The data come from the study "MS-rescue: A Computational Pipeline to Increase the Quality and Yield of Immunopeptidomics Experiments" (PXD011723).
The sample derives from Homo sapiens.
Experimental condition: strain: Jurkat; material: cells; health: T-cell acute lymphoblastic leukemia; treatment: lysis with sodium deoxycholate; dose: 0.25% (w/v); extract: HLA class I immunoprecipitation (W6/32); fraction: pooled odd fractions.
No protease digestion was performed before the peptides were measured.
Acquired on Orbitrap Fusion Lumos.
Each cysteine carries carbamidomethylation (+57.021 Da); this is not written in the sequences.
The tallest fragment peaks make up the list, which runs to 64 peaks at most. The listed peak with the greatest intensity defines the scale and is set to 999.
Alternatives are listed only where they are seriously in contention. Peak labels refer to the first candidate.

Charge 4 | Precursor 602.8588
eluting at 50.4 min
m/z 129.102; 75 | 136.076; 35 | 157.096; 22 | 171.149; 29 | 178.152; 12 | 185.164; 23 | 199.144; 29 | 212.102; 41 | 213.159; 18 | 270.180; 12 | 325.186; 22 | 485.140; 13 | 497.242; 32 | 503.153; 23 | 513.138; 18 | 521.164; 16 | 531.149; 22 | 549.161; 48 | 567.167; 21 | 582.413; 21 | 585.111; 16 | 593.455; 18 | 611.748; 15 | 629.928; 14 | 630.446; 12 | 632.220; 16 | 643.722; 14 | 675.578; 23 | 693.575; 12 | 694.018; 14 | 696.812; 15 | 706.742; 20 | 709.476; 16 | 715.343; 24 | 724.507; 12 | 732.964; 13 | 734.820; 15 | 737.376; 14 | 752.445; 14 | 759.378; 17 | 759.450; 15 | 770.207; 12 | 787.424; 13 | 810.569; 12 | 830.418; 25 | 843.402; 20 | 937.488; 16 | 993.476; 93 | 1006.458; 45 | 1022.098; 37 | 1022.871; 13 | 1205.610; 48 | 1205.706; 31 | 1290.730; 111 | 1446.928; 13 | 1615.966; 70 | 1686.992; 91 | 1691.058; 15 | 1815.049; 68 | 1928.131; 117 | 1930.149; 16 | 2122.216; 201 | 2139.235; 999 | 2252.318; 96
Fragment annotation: 937.488 -> y8, 1290.730 -> y11, 1615.966 -> y14, 1686.992 -> y15, 1815.049 -> y16, 1928.131 -> y17, 2139.235 -> y19, 2252.318 -> y20, 157.096 -> b2, 270.180 -> b3, 2122.216 -> y19-NH3, 129.102 -> a2, 185.164 -> int(VL-CO), 212.102 -> int(PN), 213.159 -> int(VL), 325.186 -> int(LPN)
Potential peptides:
1. GVLPNIQAVLLPKKTESHHKAK [0.90]
Theoretical neutral mass: 2407.4063 Da
Precursor mass error: -0.1 ppm
Intensity explained: 66%
Bonds covered: 8 of 21
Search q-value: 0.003
Neutral mass: 2407.406 Da